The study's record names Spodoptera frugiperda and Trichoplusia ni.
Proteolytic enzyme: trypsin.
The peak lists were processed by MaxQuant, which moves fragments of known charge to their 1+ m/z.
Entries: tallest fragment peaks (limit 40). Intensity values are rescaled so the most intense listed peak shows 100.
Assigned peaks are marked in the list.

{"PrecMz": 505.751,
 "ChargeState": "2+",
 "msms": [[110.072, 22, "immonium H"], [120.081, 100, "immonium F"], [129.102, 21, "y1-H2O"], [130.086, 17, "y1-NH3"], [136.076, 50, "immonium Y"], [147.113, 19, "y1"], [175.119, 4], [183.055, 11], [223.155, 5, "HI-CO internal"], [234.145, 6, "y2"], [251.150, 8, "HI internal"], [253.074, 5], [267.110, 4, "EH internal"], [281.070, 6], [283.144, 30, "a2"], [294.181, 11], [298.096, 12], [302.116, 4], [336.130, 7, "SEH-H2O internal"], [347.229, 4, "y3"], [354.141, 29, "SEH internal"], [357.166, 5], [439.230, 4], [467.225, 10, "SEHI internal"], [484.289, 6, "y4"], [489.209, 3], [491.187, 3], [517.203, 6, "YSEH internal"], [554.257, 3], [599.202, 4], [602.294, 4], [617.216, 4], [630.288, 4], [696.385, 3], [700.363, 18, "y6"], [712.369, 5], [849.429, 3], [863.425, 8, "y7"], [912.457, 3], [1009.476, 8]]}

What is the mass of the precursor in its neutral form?
1009.487 Da, found by subtracting 1.00728 from the m/z and multiplying the difference by 2.

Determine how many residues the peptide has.
Residue count: 8.

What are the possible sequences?
FYSEHISK
Certainty: confident, 99%
Alternative assignments: none

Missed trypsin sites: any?
Zero missed sites.

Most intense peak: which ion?
Assignment for m/z 120.081: immonium F, i.e. the immonium ion of phenylalanine.

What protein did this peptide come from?
Unconventional myosin-Va isoform X1 (LOC118279629, A0A9R0E4E4, Spodoptera frugiperda), residues 1321 to 1328 (shared; other genes: 3).